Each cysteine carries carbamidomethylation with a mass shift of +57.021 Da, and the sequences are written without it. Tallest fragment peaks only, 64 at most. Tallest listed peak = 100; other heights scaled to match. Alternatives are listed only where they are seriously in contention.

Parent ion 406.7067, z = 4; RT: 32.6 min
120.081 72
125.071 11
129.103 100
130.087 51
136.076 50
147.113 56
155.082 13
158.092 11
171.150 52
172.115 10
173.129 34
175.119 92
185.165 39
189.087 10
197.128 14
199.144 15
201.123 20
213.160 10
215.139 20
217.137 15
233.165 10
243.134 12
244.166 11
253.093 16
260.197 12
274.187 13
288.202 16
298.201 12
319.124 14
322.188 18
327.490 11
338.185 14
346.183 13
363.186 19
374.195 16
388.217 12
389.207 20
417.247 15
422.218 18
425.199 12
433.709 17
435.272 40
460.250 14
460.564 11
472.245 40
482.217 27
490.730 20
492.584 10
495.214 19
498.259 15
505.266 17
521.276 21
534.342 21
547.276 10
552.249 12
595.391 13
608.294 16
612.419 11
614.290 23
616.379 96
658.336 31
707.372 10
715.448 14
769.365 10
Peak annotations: y1-H2O at 129.103, y1-NH3 at 130.087, y1 at 147.113, a2 at 217.137, y2 at 260.197, y10^3 at 422.218, y11^3 at 460.564, y12^3 at 498.259, y4 at 521.276, y5 at 658.336, y6-NH3 at 769.365
Possible identities: {"MLDHELVQHCTLK": "high, 99%"}
Formula: C69H114N20O21S2; Share of listed intensity explained: 23%; Measured neutral mass: 1622.798 Da

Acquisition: Species listed for the study: Homo sapiens and Mus musculus. The study maps the composition of the excitatory synapse by proteomics of postsynaptic density (PSD) preparations from human iPSC-derived induced neurons and third-trimester fetal human cortex. It also maps the interactors of the neurodevelopmental disorder proteins CUL3 and DDX3X by immunoprecipitation from adult mouse cortex, with IgG as control. Sample conditions: strain: hiPSC-derived induced neurons; material: induced neurons; time: 3 weeks; extract: postsynaptic density fraction. Protease used: trypsin. The instrument in this experiment was Q Exactive; ions were fragmented by HCD.